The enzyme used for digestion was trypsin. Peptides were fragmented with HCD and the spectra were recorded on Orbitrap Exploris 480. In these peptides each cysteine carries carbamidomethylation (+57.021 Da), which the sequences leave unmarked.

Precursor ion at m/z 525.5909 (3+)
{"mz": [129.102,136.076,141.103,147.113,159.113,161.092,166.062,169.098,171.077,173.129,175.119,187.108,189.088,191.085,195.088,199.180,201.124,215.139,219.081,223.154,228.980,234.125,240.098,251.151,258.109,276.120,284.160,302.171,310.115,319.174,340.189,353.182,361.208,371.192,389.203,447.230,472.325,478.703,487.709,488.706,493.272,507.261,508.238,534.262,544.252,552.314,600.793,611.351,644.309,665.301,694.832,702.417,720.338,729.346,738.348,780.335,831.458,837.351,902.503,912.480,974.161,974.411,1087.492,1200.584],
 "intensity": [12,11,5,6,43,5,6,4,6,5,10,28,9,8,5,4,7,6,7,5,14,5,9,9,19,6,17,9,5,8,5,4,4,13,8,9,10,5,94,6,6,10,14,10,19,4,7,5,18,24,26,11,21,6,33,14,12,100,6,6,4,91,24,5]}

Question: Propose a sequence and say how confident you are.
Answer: VSTSLLHGDMSQGSR (high, 99%)

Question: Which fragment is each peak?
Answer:
- 175.119: y1
- 319.174: y3
- 447.230: y4
- 534.262: y5
- 665.301: y6
- 780.335: y7
- 837.351: y8
- 974.411: y9
- 487.709: y9++
- 1087.492: y10
- 544.252: y10++
- 1200.584: y11
- 600.793: y11++
- 644.309: y12++
- 694.832: y13++
- 738.348: y14++
- 187.108: b2
- 478.703: y9-H2O++
- 729.346: y14-H2O++
- 169.098: b2-H2O
- 159.113: a2
- 161.092: int(ST-CO)
- 171.077: int(ST-H2O)
- 173.129: int(SL-CO)
- 189.088: int(ST)
- 191.085: int(MS-CO)
- 195.088: int(HG)
- 201.124: int(SL)
- 219.081: int(MS)
- 223.154: int(LH-CO)
- 251.151: int(LH)
- 258.109: int(STS-H2O)
- 276.120: int(STS)
- 284.160: int(TSL-H2O)
- 302.171: int(TSL)
- 310.115: int(HGD)
- 389.203: int(STSL)

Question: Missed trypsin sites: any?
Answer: Zero missed sites.

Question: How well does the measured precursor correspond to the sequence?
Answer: By calculation the m/z is 525.5912, which means an error of -0.6 ppm.

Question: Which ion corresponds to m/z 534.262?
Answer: The identity of the m/z 534.262 peak is y5: the last 5 residues (SQGSR), charge 1+.

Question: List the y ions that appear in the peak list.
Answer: y1, y3, y4, y5, y6, y7, y8, y9, y10, y11, y12, y13 and y14.